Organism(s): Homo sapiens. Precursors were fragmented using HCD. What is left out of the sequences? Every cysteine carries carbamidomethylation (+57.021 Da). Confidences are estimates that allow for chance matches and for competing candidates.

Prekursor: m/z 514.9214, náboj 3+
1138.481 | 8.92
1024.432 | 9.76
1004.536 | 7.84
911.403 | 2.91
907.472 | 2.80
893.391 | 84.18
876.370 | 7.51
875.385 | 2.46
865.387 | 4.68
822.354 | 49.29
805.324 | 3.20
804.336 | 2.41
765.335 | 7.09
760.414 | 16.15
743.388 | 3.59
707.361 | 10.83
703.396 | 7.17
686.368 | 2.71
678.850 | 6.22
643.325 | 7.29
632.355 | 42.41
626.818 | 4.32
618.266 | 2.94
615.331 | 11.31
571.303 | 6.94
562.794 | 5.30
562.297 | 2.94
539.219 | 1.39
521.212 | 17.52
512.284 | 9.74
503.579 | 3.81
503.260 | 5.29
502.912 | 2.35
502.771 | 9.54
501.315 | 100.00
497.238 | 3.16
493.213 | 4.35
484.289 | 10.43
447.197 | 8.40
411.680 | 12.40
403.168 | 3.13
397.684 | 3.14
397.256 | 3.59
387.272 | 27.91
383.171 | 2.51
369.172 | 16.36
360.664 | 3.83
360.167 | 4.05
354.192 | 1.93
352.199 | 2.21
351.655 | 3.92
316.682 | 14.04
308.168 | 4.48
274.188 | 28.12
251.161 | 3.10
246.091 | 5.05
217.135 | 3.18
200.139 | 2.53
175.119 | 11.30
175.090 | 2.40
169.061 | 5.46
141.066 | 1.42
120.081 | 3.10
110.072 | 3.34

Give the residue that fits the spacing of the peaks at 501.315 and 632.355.
The separation is 131.040, consistent with methionine (M) at residue mass 131.040.

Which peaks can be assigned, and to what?
y1 175.12
y2 274.19
y3 387.27
y4 501.32
y4^2 251.16
y5 632.36
y5^2 316.68
y6 703.40
y6^2 352.20
y7 760.41
y9 1004.54
y9^2 502.77
y10^2 571.30
y12^2 678.85
y13^2 707.36
b5 539.22
b9 911.40
y4-17 484.29
y5-17 615.33
y5-17^2 308.17
y6-17 686.37
y7-17 743.39
y10-17^2 562.79
y11-17^2 626.82
b2-18 169.06
b5-18 521.21
b6-18 618.27
b7-18 765.34
b7-18^2 383.17
b8-18 822.35
b8-18^2 411.68
b9-18 893.39
b9-18^2 447.20
b10-18 1024.43
b11-18 1138.48
internal-MN 246.09
imm H 110.07
imm F 120.08

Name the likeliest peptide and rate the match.
  EGSQHPFGAMNIVR, probability 0.99

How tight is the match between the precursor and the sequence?
A theoretical m/z of 514.9209 puts the error at +1.0 ppm.

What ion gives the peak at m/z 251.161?
At m/z 251.161 the ion is y4^2, which denotes the last 4 residues (NIVR), charge 2+.